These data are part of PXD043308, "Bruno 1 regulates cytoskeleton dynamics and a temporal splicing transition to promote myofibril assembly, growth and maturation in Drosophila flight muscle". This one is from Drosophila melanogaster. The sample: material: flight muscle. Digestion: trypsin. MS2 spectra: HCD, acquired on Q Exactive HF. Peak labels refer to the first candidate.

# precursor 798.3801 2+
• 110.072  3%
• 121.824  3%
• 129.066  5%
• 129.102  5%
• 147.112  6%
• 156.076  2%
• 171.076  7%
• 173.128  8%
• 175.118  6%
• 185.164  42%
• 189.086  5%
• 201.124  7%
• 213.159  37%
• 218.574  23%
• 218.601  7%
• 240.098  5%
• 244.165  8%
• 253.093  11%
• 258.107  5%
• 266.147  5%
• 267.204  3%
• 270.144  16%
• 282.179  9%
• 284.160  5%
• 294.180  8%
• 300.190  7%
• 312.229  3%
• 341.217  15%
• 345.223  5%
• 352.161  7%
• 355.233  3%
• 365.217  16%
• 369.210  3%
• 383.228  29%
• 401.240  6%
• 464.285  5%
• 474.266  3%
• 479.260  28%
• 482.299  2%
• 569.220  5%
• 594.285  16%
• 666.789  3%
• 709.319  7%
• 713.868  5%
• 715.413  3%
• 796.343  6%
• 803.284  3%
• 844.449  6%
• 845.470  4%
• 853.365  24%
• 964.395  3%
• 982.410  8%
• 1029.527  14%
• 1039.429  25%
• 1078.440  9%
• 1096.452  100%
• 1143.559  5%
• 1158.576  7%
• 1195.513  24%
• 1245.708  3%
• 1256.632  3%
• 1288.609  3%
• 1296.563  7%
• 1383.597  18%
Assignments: y11 = 1096.452, a2 = 185.164, b2 = 213.159, b4-H2O = 383.228, y4 = 479.260, y10 = 1039.429, y8 = 853.365, y12 = 1195.513, y14 = 1383.597, y5 = 594.285, y11-H2O = 1078.440, b3-H2O = 282.179, internal LS-CO = 173.128, y9 = 982.410, y2 = 294.180, b3 = 300.190, internal ST-H2O = 171.076, y13 = 1296.563, internal LS = 201.124, y6 = 709.319, y1 = 147.112, b4 = 401.240, y7 = 796.343, y1-H2O = 129.102, internal ST = 189.086, y9-H2O = 964.395, b5-H2O = 482.299
Assignment: VLSTVGGEGSDDGQFK (near certain, 99%)
Modified residues: none
Formula: C67H106N18O27
Calculated monoisotopic mass: 1594.7475 Da
Share of listed intensity explained: 66%
Source protein: Thin, isoform C (tn, B7YZK8)
Organism: Drosophila melanogaster
Measured neutral mass: 1594.746 Da
Order not shown by the fragments: V1-L2, G13-Q14